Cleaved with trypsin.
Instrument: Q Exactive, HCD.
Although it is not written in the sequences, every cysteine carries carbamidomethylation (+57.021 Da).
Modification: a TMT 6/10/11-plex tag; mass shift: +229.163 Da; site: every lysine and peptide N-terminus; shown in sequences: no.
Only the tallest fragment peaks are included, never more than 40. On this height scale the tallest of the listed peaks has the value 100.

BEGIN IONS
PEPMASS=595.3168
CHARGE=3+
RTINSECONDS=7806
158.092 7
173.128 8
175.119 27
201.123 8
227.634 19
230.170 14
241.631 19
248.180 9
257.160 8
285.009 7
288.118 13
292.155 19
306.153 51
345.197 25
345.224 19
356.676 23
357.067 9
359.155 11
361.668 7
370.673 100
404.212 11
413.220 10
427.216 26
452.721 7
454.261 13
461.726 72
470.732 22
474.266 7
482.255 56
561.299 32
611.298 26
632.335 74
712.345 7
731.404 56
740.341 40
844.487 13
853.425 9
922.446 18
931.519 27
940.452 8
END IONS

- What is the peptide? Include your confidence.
  DHEELSLVASEAVR
Reliability: 0.99
Lower-ranked matches: none in contention

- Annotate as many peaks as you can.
  158.092: y(1)-NH3; 173.128: int LS-CO; 175.119: y(1); 201.123: int LS; 230.170: tag ion; 241.631: b(2) 2+; 257.160: y(2)-NH3; 288.118: int ASE; 306.153: b(3) 2+; 345.197: b(1); 345.224: y(3); 359.155: int ASEA; 361.668: b(4)-H2O 2+; 370.673: b(4) 2+; 427.216: b(5) 2+; 454.261: a(2); 461.726: b(6)-H2O 2+; 470.732: b(6) 2+; 474.266: y(4); 482.255: b(2); 561.299: y(5); 611.298: b(3); 632.335: y(6); 712.345: a(4); 731.404: y(7); 740.341: b(4); 844.487: y(8); 853.425: b(5); 922.446: b(6)-H2O; 931.519: y(9); 940.452: b(6)

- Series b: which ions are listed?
  b1, b2, b3, b4, b5 and b6.

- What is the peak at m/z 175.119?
  You are looking at y(1) at m/z 175.119, which corresponds to the last residue (R), charge 1+.

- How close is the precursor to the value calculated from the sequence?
  theoretical_mz=595.3178; error=-1.6 ppm.